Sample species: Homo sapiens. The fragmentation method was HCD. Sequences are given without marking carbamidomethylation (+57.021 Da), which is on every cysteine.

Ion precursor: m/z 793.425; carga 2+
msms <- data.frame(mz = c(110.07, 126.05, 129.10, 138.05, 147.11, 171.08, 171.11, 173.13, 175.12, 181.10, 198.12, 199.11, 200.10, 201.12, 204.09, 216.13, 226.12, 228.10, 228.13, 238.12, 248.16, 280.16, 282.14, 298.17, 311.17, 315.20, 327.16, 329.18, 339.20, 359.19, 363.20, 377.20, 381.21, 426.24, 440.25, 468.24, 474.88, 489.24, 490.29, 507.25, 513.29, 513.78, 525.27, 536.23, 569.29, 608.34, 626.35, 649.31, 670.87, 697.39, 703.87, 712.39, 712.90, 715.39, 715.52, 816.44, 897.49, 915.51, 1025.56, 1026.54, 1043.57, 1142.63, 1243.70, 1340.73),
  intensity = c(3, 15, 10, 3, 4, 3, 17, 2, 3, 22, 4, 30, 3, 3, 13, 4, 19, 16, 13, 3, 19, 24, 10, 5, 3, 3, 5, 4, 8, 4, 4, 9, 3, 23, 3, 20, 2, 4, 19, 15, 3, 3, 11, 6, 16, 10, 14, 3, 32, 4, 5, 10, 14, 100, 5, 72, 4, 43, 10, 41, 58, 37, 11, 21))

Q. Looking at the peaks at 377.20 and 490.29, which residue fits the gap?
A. The gap equals 113.09 and corresponds to leucine or isoleucine (L/I), which has a residue mass of 113.08.

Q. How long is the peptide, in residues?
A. 15 residues.

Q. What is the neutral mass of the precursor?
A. The expression (m/z − 1.00728) × 2 evaluates to 1584.835 Da.

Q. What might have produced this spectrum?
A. GSTPTVQVTPQLETK (secure)

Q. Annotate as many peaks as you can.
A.
* 129.10 = y1-H2O
* 147.11 = y1
* 171.11 = int. TP-CO
* 173.13 = int. TV-CO
* 181.10 = int. TP-H2O
* 198.12 = int. PQ-CO
* 199.11 = int. TP
* 201.12 = int. TV
* 226.12 = int. PQ
* 228.10 = b3-H2O
* 228.13 = int. VQ
* 248.16 = y2
* 280.16 = int. PTV-H2O
* 298.17 = int. PTV
* 327.16 = int. TPQ
* 329.18 = int. TVQ
* 339.20 = int. PQL
* 359.19 = y3-H2O
* 377.20 = y3
* 440.25 = int. TPQL
* 468.24 = int. PQLE
* 490.29 = y4
* 513.29 = y9-H2O++
* 513.78 = y9-NH3++
* 525.27 = b6-H2O
* 569.29 = int. PQLET
* 626.35 = int. PTVQVT
* 670.87 = y12++
* 712.39 = y13-H2O++
* 712.90 = y13-H2O++ isotope
* 715.39 = y6
* 816.44 = y7
* 897.49 = y8-H2O
* 915.51 = y8
* 1025.56 = y9-H2O
* 1026.54 = y9-NH3
* 1043.57 = y9
* 1142.63 = y10
* 1340.73 = y12

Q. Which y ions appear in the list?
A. y1, y2, y3, y4, y6, y7, y8, y9, y10 and y12.

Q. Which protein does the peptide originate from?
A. Basement membrane-specific heparan sulfate proteoglycan core protein (HSPG2, P98160), residues 3397 to 3411.

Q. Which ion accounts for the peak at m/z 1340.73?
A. Peak at m/z 1340.73, assigned y12: the last 12 residues (PTVQVTPQLETK), charge 1+.